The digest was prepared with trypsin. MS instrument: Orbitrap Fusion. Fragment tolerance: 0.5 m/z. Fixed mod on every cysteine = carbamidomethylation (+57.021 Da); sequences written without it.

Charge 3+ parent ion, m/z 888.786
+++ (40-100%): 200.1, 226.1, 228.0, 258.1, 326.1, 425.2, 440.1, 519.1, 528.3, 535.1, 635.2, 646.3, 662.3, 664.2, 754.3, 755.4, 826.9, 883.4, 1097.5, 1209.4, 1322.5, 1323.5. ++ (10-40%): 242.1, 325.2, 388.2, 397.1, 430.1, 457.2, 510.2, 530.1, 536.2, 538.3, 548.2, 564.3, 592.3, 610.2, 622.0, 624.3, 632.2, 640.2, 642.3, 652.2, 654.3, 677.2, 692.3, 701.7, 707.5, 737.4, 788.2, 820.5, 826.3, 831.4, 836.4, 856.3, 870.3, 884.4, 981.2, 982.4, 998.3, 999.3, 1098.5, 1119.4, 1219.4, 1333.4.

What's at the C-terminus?
K, that is, lysine.

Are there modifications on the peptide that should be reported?
No, none.

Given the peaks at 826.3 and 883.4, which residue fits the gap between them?
Gap: 57.1 | Match: glycine (G) | Residue mass: 57.0

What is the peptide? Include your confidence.
1. NLPDLVITDVMMPQVDGYQFLQK [99%]

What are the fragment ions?
a2 at 200.1 | b2 at 228.0 | b3 at 325.2 | y3 at 388.2 | b4 at 440.1 | y4 at 535.1 | b6 at 652.2 | y11 2+ at 662.3 | a7 at 737.4 | y6 at 826.3 | y7 at 883.4 | y7 M+1 at 884.4 | b9 or y8-NH3 at 981.2 | y8 at 998.3 | y9 at 1097.5 | y9 M+1 at 1098.5 | y21 2+ at 1219.4 | y11 at 1322.5

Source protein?
Two component transcriptional regulator, LuxR family (Tery_4491, Q10W97), residues 48 to 70.

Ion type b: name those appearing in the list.
b2, b3, b4 and b6.

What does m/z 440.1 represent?
m/z 440.1 is identified as b4, representing the first 4 residues (NLPD), charge 1+.

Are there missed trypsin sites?
No missed sites.